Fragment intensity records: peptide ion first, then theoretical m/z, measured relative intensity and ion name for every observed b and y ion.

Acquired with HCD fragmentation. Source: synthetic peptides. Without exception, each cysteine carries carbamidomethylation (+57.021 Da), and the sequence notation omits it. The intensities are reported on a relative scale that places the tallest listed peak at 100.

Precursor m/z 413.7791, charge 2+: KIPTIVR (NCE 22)
175.119  1.6 y1
242.186  14.8 b2
293.190  22.0 y5 2+
349.732  3.0 y6 2+
387.271  0.4 y3
488.319  1.4 y4
585.372  100.0 y5
698.456  8.4 y6

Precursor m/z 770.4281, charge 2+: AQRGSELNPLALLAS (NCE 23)
106.050  0.1 y1
177.087  1.6 y2
200.103  0.3 b2
290.171  4.6 y3
356.204  0.6 b3
403.255  4.3 y4
413.226  0.1 b4
428.717  0.4 b8 2+
474.292  1.4 y5
477.244  2.6 b9 2+
500.258  0.3 b5
533.786  8.7 b10 2+
569.304  70.0 b11 2+
625.846  100.0 b12 2+
629.300  0.8 b6
682.388  49.7 b13 2+
684.429  4.1 y7
717.907  29.1 b14 2+
742.384  2.6 b7
798.472  0.4 y8
856.427  6.7 b8
953.480  0.1 b9
1066.564  2.5 b10
1137.601  6.7 b11
1250.685  6.7 b12
1363.769  0.6 b13

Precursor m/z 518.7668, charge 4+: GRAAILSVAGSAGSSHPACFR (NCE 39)
175.119  31.0 y1
291.690  3.3 b6 2+
292.138  3.5 y7 3+
322.187  4.5 y2
325.658  5.7 y5 2+
356.204  6.5 b4
394.187  7.0 y6 2+
469.288  18.3 b5
482.218  4.2 y3
509.730  10.7 y9 2+
545.248  9.1 y10 2+
553.255  3.2 y4
556.315  5.3 b13 2+
582.372  16.4 b6
588.764  6.7 y11 2+
617.275  12.0 y12 2+
650.308  100.0 y5
652.794  10.4 y13 2+
669.404  35.9 b7
768.473  10.7 b8
787.367  14.3 y6
874.399  9.8 y7
949.471  3.1 b20 2+
961.431  5.9 y8
1018.452  11.0 y9

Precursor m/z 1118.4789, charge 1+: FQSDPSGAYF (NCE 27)
166.086  0.2 y1
276.134  16.4 b2
329.150  5.5 y2
363.166  3.0 b3
400.187  2.6 y3
457.208  1.6 y4
478.193  14.8 b4
544.240  1.4 y5
575.246  4.0 b5
641.293  100.0 y6
662.278  11.6 b6
719.299  10.5 b7
756.320  7.5 y7
790.337  52.1 b8
843.352  4.4 y8
953.400  26.0 b9
971.411  1.1 y9

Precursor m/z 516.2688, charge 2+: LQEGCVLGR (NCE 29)
175.119  24.6 y1
232.140  15.6 y2
242.150  63.5 b2
345.224  12.0 y3
371.193  7.4 b3
444.293  9.0 y4
459.727  16.2 y8 2+
604.324  13.4 y5
661.345  43.3 y6
790.388  100.0 y7

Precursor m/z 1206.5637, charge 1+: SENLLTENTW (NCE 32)
205.097  5.9 y1
217.082  24.2 b2
306.145  10.0 y2
331.125  100.0 b3
420.188  3.1 y3
444.209  61.7 b4
557.293  14.2 b5
650.278  1.4 y5
658.341  10.8 b6
787.383  4.3 b7
1002.474  1.7 b9

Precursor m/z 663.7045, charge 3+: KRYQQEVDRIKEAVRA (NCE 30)
285.203  10.8 b2
337.203  9.0 y6 2+
345.224  4.5 y3
416.262  28.5 y4
417.217  5.9 b6 2+
471.796  100.0 y8 2+
545.304  12.8 y5
576.325  7.4 b4
578.844  33.6 y10 2+
602.315  37.6 b9 2+
643.365  8.4 y11 2+
673.399  16.4 y6
722.905  9.7 b11 2+
771.423  12.9 y13 2+
786.483  21.5 y7
787.426  26.7 b12 2+
822.944  6.9 b13 2+
833.426  25.0 b6
852.955  40.4 y14 2+
872.479  14.4 b14 2+
1047.522  29.4 b8

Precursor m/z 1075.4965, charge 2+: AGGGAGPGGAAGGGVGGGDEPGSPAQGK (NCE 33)
147.113  3.9 y1
186.087  1.9 b3
204.134  16.6 y2
243.109  7.7 b4
314.146  3.9 b5
332.193  16.4 y3
371.167  5.9 b6
403.230  6.2 y4
468.220  8.1 b7
500.283  100.0 y5
525.242  9.8 b8
582.263  11.2 b9
587.315  11.9 y6
644.336  6.3 y7
653.300  14.6 b10
724.337  13.9 b11
741.389  92.6 y8
781.359  3.2 b12
838.380  4.4 b13
870.432  16.6 y9
890.416  9.7 y22 2+
895.402  3.8 b14
918.927  6.7 y23 2+
985.458  3.8 y10
994.470  5.9 b15
1011.467  2.8 y26 2+
1042.480  6.7 y11
1099.501  7.0 y12
1156.523  28.5 y13
1255.591  6.0 y14
1280.561  3.7 b19
1312.613  7.9 y15
1369.634  8.3 y16
1409.604  7.5 b20
1426.656  18.4 y17
1497.693  15.5 y18
1568.730  3.3 y19
1625.751  3.1 y20
1682.773  2.5 y21

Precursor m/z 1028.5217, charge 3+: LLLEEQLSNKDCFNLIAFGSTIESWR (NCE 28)
175.119  14.6 y1
227.175  21.6 b2
340.259  10.2 b3
448.230  14.7 y3
577.273  14.9 y4
726.403  9.7 b6
791.405  8.1 y6
839.487  11.6 b7
852.917  33.0 b14 2+
878.437  26.5 y7
900.941  14.1 y15 2+
909.459  56.2 b15 2+
935.458  69.7 y8
1001.519  19.3 b17 2+
1082.526  53.4 y9
1153.564  100.0 y10
1266.648  34.0 y11

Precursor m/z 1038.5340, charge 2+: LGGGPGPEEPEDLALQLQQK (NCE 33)
147.113  6.3 y1
171.113  2.1 b2
275.171  19.9 y2
285.156  5.7 b4
403.230  15.7 y3
439.230  11.5 b6
516.314  38.5 y4
641.854  3.4 y11 2+
644.373  28.7 y5
665.325  9.4 b8
706.375  2.3 y12 2+
757.457  28.4 y6
794.368  21.4 b9
819.423  14.2 y14 2+
828.494  24.6 y7
847.933  3.3 y15 2+
896.460  47.2 y16 2+
924.971  6.7 y17 2+
941.578  19.2 y8
953.481  2.7 y18 2+
1020.463  3.1 b11
1056.605  10.7 y9
1135.490  5.1 b12
1185.647  5.6 y10
1282.700  100.0 y11
1319.611  7.1 b14
1411.743  17.5 y12
1432.695  3.4 b15
1637.838  15.1 y14
1694.859  6.9 y15

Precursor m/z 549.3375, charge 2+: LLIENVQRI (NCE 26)
132.102  1.3 y1
227.175  64.1 b2
288.203  9.6 y2
340.259  10.9 b3
379.711  1.3 y6 2+
416.262  17.4 y3
436.253  23.0 y7 2+
469.302  3.7 b4
483.790  7.9 b8 2+
492.795  6.5 y8 2+
515.330  10.7 y4
583.345  1.9 b5
629.373  36.1 y5
682.413  3.0 b6
758.416  68.8 y6
810.472  1.4 b7
871.500  100.0 y7
966.573  0.9 b8
984.584  9.1 y8